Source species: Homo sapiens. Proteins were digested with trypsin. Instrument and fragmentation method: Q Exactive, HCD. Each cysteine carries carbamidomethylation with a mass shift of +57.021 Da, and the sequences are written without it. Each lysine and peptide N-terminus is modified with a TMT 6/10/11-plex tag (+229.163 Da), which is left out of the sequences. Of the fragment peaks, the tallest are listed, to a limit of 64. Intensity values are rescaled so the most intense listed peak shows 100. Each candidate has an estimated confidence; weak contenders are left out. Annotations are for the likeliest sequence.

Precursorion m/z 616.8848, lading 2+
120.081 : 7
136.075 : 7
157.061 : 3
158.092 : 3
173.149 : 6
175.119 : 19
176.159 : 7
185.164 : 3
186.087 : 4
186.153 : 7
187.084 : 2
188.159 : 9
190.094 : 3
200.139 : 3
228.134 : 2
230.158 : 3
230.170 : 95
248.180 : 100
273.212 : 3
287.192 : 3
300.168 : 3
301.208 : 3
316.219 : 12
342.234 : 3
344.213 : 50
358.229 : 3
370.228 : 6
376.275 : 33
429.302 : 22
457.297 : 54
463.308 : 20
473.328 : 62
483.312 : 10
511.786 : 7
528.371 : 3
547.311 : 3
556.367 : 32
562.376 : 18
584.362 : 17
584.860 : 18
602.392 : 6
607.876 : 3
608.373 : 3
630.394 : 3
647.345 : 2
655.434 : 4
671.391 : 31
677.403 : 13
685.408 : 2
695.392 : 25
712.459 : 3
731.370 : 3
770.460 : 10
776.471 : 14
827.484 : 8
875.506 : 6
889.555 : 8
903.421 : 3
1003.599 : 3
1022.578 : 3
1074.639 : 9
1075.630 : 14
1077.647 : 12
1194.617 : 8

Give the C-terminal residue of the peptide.
K (lysine).

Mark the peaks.
230.170 -> intact tag, 457.297 -> b2, 344.213 -> b1, 376.275 -> y1, 556.367 -> b3, 671.391 -> b4, 429.302 -> a2, 463.308 -> y2, 562.376 -> y3, 776.471 -> y5, 677.403 -> y4, 316.219 -> a1, 770.460 -> b5, 889.555 -> y6, 608.373 -> prec-17(2+), 607.876 -> prec-18(2+), 528.371 -> a3

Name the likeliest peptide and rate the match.
NIVDVSK - 0.99

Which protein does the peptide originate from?
Magnesium-dependent phosphatase 1 (MDP1, Q86V88), residues 127 to 133.

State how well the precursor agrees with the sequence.
From the calculated m/z, 616.8844, an error of +0.7 ppm follows.

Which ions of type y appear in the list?
y1, y2, y3, y4, y5 and y6.